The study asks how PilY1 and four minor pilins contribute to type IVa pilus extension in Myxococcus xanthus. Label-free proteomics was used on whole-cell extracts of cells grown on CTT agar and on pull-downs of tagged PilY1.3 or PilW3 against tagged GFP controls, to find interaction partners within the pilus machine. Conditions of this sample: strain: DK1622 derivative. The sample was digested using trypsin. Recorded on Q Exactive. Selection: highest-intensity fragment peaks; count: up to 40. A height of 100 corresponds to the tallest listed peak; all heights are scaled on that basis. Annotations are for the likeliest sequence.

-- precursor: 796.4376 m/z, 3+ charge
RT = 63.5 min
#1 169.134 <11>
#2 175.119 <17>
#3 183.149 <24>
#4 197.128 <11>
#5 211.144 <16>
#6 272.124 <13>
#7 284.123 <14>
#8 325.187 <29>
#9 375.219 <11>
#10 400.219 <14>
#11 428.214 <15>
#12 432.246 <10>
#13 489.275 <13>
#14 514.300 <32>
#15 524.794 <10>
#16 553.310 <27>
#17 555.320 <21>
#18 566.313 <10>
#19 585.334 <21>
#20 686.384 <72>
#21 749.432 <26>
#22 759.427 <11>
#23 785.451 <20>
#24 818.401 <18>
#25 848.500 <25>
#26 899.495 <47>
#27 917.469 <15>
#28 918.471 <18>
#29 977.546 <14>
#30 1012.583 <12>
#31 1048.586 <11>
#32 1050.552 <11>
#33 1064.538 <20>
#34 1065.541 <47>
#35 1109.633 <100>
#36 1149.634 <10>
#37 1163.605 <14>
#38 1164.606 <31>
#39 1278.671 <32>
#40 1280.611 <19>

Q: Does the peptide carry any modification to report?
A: No, none.

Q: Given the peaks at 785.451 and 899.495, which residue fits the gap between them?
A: Difference 114.044, in line with asparagine (N) (residue mass 114.043).

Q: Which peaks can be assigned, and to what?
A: 169.134 internal-PV-CO, 175.119 y1, 183.149 internal-PL-CO, 197.128 internal-PV, 211.144 internal-PL, 325.187 internal-QPV, 375.219 b7++, 400.219 y3-NH3, 489.275 b9++, 514.300 y4, 524.794 b10++, 553.310 b5, 555.320 y10++, 566.313 b11-H2O++, 585.334 y5, 686.384 y6, 749.432 b7, 785.451 y7, 848.500 b8, 899.495 y8, 977.546 b9, 1012.583 y9, 1048.586 b10, 1109.633 y10, 1149.634 b11, 1278.671 b12

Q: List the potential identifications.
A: KPQAQPVVEATEPLNVTAPLER (confidence 99%)
Likely also present: GVDGVVFVADSQIER, charge 2, m/z 795.91; its peaks: 272.124 b3, 428.214 b5, 818.401 y7, 917.469 y8, 1064.538 y9, 1163.605 y10